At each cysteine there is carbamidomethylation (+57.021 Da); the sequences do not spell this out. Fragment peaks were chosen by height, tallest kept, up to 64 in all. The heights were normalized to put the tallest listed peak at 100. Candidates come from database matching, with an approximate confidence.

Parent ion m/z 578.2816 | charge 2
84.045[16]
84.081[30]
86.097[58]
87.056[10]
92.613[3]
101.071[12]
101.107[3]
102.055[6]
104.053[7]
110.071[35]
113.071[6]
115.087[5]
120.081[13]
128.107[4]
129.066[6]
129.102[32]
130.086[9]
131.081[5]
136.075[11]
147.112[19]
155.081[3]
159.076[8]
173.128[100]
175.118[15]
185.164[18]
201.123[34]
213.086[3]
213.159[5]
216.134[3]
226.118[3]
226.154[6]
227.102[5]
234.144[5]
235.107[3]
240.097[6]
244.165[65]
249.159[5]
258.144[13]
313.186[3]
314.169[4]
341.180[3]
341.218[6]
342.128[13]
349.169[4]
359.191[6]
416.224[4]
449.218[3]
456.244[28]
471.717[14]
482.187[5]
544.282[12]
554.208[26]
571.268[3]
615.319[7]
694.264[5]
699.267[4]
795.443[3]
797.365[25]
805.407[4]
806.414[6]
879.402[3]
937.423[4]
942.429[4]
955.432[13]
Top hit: SIGTPEDPDPK
Certainty: very strong, 99%
Modified residues: none; Formula: C49H78N12O20; Intensity explained: 67%; Protein: Calpain 12 (capn12, A0A671VZW4); Position in protein: 58-68; Taxon: Sparus aurata; Measured neutral mass: 1154.549 Da; Order taken from the database: S1-I2, D7-P8
Assignments: y1 = 147.11, y2 = 244.17, y5 = 571.27, y9 = 955.43, b2 = 201.12, b3 = 258.14, b4 = 359.19, b5 = 456.24, b8 = 797.37, y1-H2O = 129.10, y1-NH3 = 130.09, y2-H2O = 226.15, y9-H2O = 937.42, b4-H2O = 341.18, a2 = 173.13, int. GT-CO = 131.08, int. GT = 159.08, int. DP = 213.09, int. PE = 227.10, int. PED = 342.13, int. PEDPD = 554.21, imm. E-H2O = 84.05, imm. K-NH3 = 84.08, imm. L/I = 86.10, imm. K = 101.11, imm. E = 102.06

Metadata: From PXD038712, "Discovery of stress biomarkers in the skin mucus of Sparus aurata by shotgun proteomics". Organism: Sparus aurata. Experimental condition: material: skin mucus; treatment: hypoxia. Protease: trypsin. Acquired on Q Exactive.